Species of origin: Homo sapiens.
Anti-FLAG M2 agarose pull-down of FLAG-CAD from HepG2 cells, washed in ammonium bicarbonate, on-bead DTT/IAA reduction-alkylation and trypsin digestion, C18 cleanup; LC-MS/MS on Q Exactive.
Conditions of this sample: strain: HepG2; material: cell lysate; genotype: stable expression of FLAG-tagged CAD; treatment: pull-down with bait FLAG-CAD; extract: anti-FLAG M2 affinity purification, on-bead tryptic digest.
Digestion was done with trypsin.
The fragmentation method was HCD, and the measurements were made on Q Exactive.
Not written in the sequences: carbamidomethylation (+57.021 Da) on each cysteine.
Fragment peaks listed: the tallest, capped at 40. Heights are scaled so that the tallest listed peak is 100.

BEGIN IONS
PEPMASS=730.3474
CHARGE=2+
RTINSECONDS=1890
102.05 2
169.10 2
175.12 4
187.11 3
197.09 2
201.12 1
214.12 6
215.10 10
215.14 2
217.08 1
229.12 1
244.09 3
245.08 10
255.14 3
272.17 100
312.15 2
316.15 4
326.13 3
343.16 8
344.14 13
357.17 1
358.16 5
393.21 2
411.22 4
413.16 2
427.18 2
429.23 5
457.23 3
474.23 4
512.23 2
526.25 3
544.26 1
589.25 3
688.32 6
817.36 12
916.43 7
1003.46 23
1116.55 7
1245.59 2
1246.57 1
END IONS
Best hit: VN(+0.98)EISVEVDSDPR, 0.95
Formula: C60H98N16O26
Monoisotopic mass: 1458.6838 Da
Matched intensity: 87%
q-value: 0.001
From protein: Multifunctional protein CAD (CAD, P27708)
Protein positions: 2188-2200
Order not fixed by the main ion series: V1-N2, S10-D11
Matched peaks: 102.05 -> immonium E; 175.12 -> y1; 187.11 -> a2; 197.09 -> b2-H2O; 201.12 -> internal-IS; 215.10 -> b2; 217.08 -> internal-N(+0.98)E-CO; 229.12 -> internal-VE; 245.08 -> internal-N(+0.98)E; 255.14 -> y2-NH3; 272.17 -> y2; 316.15 -> a3; 326.13 -> b3-H2O; 344.14 -> b3; 358.16 -> internal-N(+0.98)EI; 429.23 -> a4; 457.23 -> b4; 474.23 -> y4; 526.25 -> b5-H2O; 544.26 -> b5; 589.25 -> y5; 688.32 -> y6; 817.36 -> y7; 916.43 -> y8; 1003.46 -> y9; 1116.55 -> y10; 1245.59 -> y11